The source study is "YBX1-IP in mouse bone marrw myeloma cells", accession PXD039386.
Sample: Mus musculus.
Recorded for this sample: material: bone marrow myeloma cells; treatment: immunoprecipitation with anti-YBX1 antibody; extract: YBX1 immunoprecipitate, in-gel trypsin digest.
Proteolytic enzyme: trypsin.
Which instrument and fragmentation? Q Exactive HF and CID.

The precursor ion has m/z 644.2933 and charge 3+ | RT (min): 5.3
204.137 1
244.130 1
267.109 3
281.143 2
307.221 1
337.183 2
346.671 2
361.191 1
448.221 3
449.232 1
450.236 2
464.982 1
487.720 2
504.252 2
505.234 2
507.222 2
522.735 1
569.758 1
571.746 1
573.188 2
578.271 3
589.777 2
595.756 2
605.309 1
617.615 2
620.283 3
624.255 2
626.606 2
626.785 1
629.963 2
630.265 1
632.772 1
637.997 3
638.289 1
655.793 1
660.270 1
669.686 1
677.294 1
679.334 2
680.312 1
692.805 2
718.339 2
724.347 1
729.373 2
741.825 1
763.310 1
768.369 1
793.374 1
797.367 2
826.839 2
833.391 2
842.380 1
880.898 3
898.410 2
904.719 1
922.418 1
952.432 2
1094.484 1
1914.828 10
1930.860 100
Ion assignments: -
Peptide: unknown
Precursor neutral mass: 1929.858 Da